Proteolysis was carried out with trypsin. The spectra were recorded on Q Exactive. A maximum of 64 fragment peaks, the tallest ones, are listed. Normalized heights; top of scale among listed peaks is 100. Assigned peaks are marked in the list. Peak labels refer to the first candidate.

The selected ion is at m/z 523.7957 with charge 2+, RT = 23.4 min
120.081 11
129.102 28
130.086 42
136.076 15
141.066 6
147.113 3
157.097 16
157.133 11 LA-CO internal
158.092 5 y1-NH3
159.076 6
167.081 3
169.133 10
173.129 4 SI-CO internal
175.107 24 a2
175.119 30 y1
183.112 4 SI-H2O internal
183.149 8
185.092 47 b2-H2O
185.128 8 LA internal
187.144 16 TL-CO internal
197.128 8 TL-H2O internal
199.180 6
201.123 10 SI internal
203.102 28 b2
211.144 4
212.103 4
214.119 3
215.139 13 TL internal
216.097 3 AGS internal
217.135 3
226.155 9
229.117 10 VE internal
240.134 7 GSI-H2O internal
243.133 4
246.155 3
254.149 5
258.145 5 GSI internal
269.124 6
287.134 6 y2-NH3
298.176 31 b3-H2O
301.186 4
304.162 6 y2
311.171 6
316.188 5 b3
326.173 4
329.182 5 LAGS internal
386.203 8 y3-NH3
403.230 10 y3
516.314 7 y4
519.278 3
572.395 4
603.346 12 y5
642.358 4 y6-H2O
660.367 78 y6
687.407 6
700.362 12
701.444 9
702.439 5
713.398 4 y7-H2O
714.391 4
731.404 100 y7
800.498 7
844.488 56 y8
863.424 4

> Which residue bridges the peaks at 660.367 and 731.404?
The difference is 71.037, which corresponds to alanine (A), residue mass 71.037.

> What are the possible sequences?
  TTLAGSIVER (prob. 0.99)

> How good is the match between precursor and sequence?
From the calculated m/z, 523.7957, an error of +0.1 ppm follows.

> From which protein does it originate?
Nephrocystin 3-like N-terminal domain-containing protein (CC77DRAFT_972484, A0A177D8A3, Alternaria alternata), residues 523 to 532; number of other genes with the same peptide: 1.

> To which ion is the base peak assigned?
That's y7 at m/z 731.404, in other words the last 7 residues (AGSIVER), charge 1+.

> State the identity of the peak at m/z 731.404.
You are looking at y7 at m/z 731.404, which corresponds to the last 7 residues (AGSIVER), charge 1+.